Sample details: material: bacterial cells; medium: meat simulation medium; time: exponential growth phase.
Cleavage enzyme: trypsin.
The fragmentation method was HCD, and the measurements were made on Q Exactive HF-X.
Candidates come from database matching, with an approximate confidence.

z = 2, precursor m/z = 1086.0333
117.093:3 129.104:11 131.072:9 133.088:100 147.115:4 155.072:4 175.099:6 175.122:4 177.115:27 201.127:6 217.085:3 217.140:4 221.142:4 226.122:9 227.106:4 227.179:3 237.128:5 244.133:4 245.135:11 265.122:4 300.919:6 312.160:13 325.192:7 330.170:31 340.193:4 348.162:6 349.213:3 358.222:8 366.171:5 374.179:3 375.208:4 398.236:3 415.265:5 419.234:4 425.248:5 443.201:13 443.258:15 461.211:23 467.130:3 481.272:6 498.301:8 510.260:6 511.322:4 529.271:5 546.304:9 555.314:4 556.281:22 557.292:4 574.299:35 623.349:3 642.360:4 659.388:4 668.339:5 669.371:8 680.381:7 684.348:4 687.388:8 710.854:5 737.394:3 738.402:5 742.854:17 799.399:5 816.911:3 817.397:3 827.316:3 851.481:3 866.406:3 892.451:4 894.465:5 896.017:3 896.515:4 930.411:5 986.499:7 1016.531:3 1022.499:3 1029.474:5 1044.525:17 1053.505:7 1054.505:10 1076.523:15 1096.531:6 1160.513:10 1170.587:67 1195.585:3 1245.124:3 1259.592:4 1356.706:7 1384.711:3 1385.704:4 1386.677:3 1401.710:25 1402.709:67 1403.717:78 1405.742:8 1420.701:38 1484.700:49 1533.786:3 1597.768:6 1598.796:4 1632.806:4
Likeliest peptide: ISELMLPQVMVM(+15.99)DM(+15.99)TATTK
Conf.: probable, 90%
Mods: oxidation on M12 and oxidation on M14
Theoretical neutral mass: 2170.0394 Da
Precursor error: +5.8 ppm
Intensity explained: 32%
Residues the ladder does not order: I1-S2, P7-Q8, M12-D13, M14-A16
Fragment matches: 129.104 [y(1)-H2O] | 147.115 [y(1)] | 201.127 [b(2)] | 312.160 [b(3)-H2O] | 325.192 [PQV internal] | 330.170 [b(3)] | 349.213 [y(3)] | 358.222 [LML internal] | 374.179 [ELM internal] | 425.248 [b(4)-H2O] | 443.258 [b(4)] | 461.211 [SELM internal] | 546.304 [a(5)] | 574.299 [b(5)] | 659.388 [a(6)] | 668.339 [y(6)] | 669.371 [b(6)-H2O] | 687.388 [b(6)] | 710.854 [y(13)-CH4SO^2] | 742.854 [y(13)^2] | 799.399 [y(14)^2] | 866.406 [y(8)-CH4SO] | 930.411 [y(8)] | 1029.474 [y(9)] | 1160.513 [y(10)] | 1195.585 [y(11)-CH4SO] | 1259.592 [y(11)] | 1420.701 [y(13)-CH4SO] | 1484.700 [y(13)] | 1533.786 [y(14)-CH4SO]